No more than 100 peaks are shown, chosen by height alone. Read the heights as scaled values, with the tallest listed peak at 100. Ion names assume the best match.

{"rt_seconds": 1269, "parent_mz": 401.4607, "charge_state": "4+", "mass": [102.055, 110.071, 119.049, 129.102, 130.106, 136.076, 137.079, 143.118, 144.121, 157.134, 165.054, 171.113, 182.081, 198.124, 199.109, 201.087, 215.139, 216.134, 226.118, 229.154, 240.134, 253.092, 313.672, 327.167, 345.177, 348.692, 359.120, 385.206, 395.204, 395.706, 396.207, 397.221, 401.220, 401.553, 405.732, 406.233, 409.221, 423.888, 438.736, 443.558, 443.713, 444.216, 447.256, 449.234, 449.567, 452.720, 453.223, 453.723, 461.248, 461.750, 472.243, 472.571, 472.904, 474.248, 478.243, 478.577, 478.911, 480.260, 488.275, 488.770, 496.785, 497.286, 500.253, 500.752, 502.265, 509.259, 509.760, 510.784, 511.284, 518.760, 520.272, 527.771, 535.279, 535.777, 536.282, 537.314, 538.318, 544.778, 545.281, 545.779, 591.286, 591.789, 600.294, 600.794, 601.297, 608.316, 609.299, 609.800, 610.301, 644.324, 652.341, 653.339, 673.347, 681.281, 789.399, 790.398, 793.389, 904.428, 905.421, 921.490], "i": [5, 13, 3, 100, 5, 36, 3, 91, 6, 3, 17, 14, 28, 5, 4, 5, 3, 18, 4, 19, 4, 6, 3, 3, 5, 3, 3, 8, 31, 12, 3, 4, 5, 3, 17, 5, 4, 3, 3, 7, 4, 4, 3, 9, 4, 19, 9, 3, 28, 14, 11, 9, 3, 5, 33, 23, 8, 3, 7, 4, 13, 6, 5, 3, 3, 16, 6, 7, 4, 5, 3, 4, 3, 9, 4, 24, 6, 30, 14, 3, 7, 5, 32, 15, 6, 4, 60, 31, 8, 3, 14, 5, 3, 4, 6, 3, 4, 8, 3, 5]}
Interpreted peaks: imm(E) (102.055), imm(H) (110.071), imm(Y) (136.076), imm(Y) iso1 (137.079), a2 (143.118), a2 iso1 (144.121), b2 (171.113), y1 (182.081), internal SK-H2O (198.124), internal EA (201.087), internal SK (216.134), b3-H2O (240.134), internal DH (253.092), internal SKE-H2O (327.167), internal SKE (345.177), y6²⁺ (395.204), y6²⁺ iso1 (395.706), y6²⁺ iso2 (396.207), y3 (409.221), y7-H2O²⁺ (443.713), y7-H2O²⁺ iso1 (444.216), y11³⁺ (449.234), y11³⁺ iso1 (449.567), y7²⁺ (452.720), y7²⁺ iso1 (453.223), y7²⁺ iso2 (453.723), y12³⁺ (478.243), y12³⁺ iso1 (478.577), y12³⁺ iso2 (478.911), y8-H2O²⁺ (500.253), y8-H2O²⁺ iso1 (500.752), y8²⁺ (509.259), y8²⁺ iso1 (509.760), y9-H2O²⁺ (535.777), y9-H2O²⁺ iso1 (536.282), y4 (537.314), y4 iso1 (538.318), y9²⁺ (544.778), y9²⁺ iso1 (545.281), y9²⁺ iso2 (545.779), y10-H2O²⁺ (600.294), y10-H2O²⁺ iso1 (600.794), y10-H2O²⁺ iso2 (601.297), y10²⁺ (609.299), y10²⁺ iso1 (609.800), y10²⁺ iso2 (610.301), y5 (652.341), y5 iso1 (653.339), y11²⁺ (673.347), y6 (789.399), y6 iso1 (790.398), y7 (904.428)
Ranking: {"GLSKEAIDHDKRAY": "99%"}
Modifications: none
Elemental formula: C69H111N21O23
Mass error: -1.5 ppm
Intensity explained: 65%
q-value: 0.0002
Species: Homo sapiens

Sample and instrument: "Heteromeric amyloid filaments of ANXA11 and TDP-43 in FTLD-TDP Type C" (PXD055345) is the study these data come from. Organism: Homo sapiens. The sample: material: prefrontal cortex, sarkosyl-insoluble filament extract; clinical group: FTLD-TDP type C; extract: sarkosyl-insoluble, chymotrypsin digest; fraction: 1. Digestion of the proteins employed chymotrypsin. Note that the data were acquired on Q Exactive Plus with HCD fragmentation.